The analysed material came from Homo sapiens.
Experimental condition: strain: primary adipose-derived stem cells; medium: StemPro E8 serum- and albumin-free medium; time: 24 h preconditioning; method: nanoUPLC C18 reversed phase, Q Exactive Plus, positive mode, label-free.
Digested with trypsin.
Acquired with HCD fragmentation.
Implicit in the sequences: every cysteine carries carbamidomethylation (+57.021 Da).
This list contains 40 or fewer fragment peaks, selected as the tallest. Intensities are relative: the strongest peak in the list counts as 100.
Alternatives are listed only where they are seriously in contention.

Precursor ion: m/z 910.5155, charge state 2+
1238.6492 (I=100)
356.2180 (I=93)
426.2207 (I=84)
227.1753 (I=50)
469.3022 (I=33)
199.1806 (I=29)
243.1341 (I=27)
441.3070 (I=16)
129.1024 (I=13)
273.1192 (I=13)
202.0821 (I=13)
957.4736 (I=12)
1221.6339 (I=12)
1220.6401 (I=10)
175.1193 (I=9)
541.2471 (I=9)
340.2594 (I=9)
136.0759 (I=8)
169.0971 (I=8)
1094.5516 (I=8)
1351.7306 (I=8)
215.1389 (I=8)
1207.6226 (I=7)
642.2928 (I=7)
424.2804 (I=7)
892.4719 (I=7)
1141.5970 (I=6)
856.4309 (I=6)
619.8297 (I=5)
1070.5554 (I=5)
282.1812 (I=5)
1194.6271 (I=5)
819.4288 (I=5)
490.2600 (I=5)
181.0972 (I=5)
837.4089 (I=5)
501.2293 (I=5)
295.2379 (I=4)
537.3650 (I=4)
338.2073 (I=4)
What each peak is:
1238.65 y11
356.22 b3
426.22 y3
227.18 b2
469.30 b4
199.18 a2
243.13 int. LE
441.31 a4
957.47 y8
1221.63 y11-H2O 13C
1220.64 y11-H2O
175.12 y1
541.25 y4
169.10 int. PA
1351.73 y12
215.14 int. LT
642.29 y5
1141.60 y10
856.43 y7
619.83 y11^2
1070.56 y9
282.18 int. LPA
338.21 b3-H2O
First choice: ILELLPALTTLTN[Deamidated]HNR
Match probability: 95%
Modifications: deamidation on N13; Matched intensity: 82%; Backbone bonds with an ion: 12 of 15; Protein: Fibrillin-1 (FBN1, P35555); Organism: Homo sapiens; Measured neutral mass: 1819.016 Da